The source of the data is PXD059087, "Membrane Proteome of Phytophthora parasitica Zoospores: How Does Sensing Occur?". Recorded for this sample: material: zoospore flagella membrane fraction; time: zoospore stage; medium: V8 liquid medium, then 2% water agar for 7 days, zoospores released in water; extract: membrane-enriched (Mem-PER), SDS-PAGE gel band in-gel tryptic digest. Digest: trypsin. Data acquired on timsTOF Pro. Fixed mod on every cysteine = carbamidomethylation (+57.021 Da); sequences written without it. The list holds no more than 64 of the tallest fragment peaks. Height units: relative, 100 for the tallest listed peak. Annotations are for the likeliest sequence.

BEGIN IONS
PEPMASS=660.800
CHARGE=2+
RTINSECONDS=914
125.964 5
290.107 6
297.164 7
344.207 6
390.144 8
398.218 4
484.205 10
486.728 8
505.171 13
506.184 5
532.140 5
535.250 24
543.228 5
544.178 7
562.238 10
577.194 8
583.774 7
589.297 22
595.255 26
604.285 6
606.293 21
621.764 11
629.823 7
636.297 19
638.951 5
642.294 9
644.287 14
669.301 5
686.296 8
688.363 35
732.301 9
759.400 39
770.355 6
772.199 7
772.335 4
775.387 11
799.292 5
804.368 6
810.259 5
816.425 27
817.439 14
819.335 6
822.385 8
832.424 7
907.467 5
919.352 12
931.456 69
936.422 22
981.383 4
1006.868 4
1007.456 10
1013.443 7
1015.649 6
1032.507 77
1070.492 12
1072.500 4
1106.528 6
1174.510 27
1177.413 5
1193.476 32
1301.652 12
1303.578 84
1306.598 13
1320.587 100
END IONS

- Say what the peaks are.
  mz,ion
589.297,y5
688.363,y6 +V
759.400,y7 +A
816.425,y8 +G
931.456,y9 +D
1032.507,y10 +T
390.144,b4
505.171,b5 +D
732.301,b8 +GAV
1174.510,y11-H2O
544.178,b6-H2O
1013.443,b11-H2O
1320.587,precursor

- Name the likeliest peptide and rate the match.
  AGCTDGAVDALDR - near certain, 99%

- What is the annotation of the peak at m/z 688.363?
  The ion y6 accounts for m/z 688.363: the last 6 residues (VDALDR), charge 1+.

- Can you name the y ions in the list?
  y5, y6, y7, y8, y9 and y10.

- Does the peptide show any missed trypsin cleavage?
  None were missed.